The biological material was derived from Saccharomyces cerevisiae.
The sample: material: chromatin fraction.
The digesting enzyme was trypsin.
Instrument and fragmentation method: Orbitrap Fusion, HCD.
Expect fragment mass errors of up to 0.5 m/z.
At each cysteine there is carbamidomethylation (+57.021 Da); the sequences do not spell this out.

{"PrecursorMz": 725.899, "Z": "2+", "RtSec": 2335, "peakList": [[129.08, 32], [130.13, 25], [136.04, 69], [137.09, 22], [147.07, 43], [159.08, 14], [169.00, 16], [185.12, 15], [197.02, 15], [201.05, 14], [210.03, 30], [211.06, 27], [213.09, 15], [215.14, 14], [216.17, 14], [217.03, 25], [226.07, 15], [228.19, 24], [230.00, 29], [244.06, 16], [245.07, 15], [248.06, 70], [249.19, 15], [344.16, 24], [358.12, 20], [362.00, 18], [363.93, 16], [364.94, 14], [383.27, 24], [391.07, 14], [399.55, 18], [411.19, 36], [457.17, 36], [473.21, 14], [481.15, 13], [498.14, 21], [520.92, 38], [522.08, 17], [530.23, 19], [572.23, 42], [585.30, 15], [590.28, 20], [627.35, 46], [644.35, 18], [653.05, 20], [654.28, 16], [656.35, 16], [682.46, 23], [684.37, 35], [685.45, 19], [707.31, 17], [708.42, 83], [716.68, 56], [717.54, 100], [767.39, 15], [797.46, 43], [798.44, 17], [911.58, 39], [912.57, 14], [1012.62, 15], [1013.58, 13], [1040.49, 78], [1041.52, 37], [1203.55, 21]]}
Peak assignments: 147.07 y1, 248.06 y2, 411.19 y3, 654.28 y5, 767.39 y6, 684.37 b6, 797.46 b7, 1040.49 b9, 520.92 b9(2+), 1203.55 b10, 129.08 y1-18, 215.14 a2, 656.35 a6, 716.68 precursor-18(2+), 136.04 Imm-Y, 685.45 b6 isotope, 798.44 b7 isotope, 1041.52 b9 isotope
Possible sequences:
1. ELKGQKLQDYTK (0.90)
Matched intensity: 38%; From protein: Protein ARG5,6, mitochondrial (ARG5,6, Q01217); Species: Saccharomyces cerevisiae; Order not shown by the fragments: E1-K6, Q8-D9